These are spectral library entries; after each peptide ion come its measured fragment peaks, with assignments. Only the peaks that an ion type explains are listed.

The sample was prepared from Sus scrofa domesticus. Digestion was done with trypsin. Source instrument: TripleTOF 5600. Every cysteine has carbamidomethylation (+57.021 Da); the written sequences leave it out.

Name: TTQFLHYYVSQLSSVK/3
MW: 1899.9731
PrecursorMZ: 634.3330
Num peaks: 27
110.072 21 H immonium
120.081 38 F immonium
136.075 32 Y immonium
175.107 21 a2
203.104 18 b2
216.097 18 SQ internal
246.182 18 y2
301.127 18 HY internal
420.241 33 y4
533.330 30 y5
628.332 33 precursor-H2O^3
644.361 18 y6-NH3
655.841 27 y11^2
661.378 60 y6
748.424 100 y7
785.915 27 y13^2
841.438 22 y14-NH3^2
847.483 68 y8
891.449 27 b7
900.471 45 y15^2
1010.548 42 y9
1054.488 18 b8
1173.617 56 y10
1310.657 30 y11
1423.755 18 y12
1680.868 45 y14-H2O
1698.887 100 y14
Estimated confidence: 99%

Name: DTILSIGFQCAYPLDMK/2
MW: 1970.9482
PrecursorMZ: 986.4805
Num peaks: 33
201.124 2 LS internal
217.081 7 b2
278.155 9 y2
296.197 5 ILS-H2O internal
312.157 34 b3-H2O
314.209 3 ILS internal
326.170 16 PLD internal
330.165 16 b3
375.170 2 y3-H2O
393.179 12 y3
443.252 10 b4
489.236 7 y4-NH3
506.269 4 y4
512.274 19 b5-H2O
530.283 9 b5
585.301 5 y5-H2O
603.318 100 y5
625.358 6 b6-H2O
682.377 2 b7-H2O
700.399 3 b7
748.366 3 y6-H2O
765.367 2 y13^2
766.381 23 y6
837.418 8 y7
997.450 18 y8
1108.484 8 y9-NH3
1125.492 15 y9
1206.571 2 b11
1272.573 16 y10
1312.548 3 y11-NH3
1329.601 64 y11
1351.633 2 b12-H2O
1442.682 19 y12
Estimated confidence: 99%

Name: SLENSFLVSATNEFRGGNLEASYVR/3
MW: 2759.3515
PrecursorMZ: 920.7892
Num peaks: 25
120.083 4 F immonium
136.076 11 Y immonium
173.130 19 a2
235.108 6 SF internal
349.152 8 NSF internal
420.219 7 y3-NH3
595.327 14 y5
684.864 8 y12^2
724.367 7 y6
791.404 8 b7
806.400 10 y14^2
890.471 6 b8
892.454 15 y16^2
1065.525 18 y10
1159.087 26 y21^2
1216.108 44 y22^2
1272.120 5 y23-NH3^2
1712.853 12 y15
1852.922 6 y17-H2O
1870.909 100 y17
1969.976 50 y18
2083.059 59 y19
2230.132 40 y20
2542.245 8 y23-H2O
2560.245 18 y23
Estimated confidence: 99%

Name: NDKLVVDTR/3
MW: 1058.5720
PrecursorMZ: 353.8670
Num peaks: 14
175.118 3 y1
196.101 1 y3^2
276.165 19 y2
285.664 2 b5^2
391.195 33 y3
454.229 3 b4-NH3
471.257 12 b4
473.281 21 y8^2
490.262 4 y4
542.333 3 a5
553.297 3 b5-NH3
570.319 14 b5
589.331 3 y5
1059.587 100 precursor
Estimated confidence: 90%